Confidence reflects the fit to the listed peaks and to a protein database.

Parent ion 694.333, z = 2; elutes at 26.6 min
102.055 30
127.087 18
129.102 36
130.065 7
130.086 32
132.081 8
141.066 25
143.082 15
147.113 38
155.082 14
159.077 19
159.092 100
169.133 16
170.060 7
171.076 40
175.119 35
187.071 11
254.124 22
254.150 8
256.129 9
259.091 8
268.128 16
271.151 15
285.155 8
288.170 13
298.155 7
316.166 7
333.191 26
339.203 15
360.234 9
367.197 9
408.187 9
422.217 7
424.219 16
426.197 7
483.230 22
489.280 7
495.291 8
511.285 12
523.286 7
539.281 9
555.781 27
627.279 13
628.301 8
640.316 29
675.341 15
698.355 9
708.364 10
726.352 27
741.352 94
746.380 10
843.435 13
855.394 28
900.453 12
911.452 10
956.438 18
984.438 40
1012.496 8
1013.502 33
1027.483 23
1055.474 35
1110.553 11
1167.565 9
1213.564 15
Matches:
1. NRPDSGVEEAWK	99%
Matched intensity: 43%
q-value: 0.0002
Protein match: Periplakin (PPL, O60437)
Organism: Homo sapiens
What each peak is: [(102.055, "immonium E"), (129.102, "y1-H2O"), (130.086, "y1-NH3"), (147.113, "y1"), (159.092, "immonium W"), (254.124, "b2-NH3"), (271.151, "b2"), (316.166, "y2-NH3"), (333.191, "y2"), (483.230, "b4"), (627.279, "b6"), (628.301, "y11-H2O++"), (698.355, "a7"), (726.352, "b7"), (855.394, "b8"), (956.438, "a9"), (984.438, "b9"), (1027.483, "a10"), (1055.474, "b10")]

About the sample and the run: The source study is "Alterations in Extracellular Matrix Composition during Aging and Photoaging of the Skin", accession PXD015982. Organism: Homo sapiens. Recorded for this sample: material: skin, hip. Digest: trypsin. Spectra from LTQ Orbitrap Velos.